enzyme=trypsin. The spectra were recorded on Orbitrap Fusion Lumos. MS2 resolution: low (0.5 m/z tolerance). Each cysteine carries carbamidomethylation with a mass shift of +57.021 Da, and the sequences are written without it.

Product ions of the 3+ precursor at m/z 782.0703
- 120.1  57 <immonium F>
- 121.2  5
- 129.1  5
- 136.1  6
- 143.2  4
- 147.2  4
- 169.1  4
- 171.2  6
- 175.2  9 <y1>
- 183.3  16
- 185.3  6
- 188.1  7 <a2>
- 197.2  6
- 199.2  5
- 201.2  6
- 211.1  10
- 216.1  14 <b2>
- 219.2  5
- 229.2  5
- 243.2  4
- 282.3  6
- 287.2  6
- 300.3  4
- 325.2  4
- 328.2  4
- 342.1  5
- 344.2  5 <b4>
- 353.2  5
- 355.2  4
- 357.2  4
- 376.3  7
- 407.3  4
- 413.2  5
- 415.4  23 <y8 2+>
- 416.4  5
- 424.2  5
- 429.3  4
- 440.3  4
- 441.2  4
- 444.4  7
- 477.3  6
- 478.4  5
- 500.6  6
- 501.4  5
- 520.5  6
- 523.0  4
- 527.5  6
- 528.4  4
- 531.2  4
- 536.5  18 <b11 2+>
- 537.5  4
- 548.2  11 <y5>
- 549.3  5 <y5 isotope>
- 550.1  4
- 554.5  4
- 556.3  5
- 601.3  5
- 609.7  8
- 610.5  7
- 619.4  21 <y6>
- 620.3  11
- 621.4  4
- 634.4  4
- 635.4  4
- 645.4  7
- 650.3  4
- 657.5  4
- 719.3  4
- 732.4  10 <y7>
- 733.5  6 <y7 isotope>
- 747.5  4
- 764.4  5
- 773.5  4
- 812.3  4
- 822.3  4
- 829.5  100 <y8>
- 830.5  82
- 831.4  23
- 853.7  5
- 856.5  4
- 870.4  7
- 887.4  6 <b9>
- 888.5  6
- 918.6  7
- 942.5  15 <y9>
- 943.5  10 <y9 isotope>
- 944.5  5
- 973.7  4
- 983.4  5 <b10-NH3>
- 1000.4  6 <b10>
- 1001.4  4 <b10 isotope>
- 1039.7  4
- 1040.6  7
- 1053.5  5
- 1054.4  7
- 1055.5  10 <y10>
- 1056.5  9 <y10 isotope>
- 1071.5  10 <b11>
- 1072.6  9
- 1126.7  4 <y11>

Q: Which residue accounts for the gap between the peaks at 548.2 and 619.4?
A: Spacing 71.2 -> alanine (A), residue mass 71.0.

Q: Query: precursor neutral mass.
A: Multiplying (m/z − 1.00728) by 3 gives a neutral mass of 2343.189 Da.

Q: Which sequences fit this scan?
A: NTAGLDEDALAFALLPLAAACAR
Confidence: 99%

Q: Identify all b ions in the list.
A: b2, b4, b9, b10 and b11.

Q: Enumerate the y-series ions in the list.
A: y1, y5, y6, y7, y8, y9, y10 and y11.

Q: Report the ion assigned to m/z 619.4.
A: The peak at m/z 619.4 is assigned to y6, which represents the last 6 residues (AAACAR), charge 1+.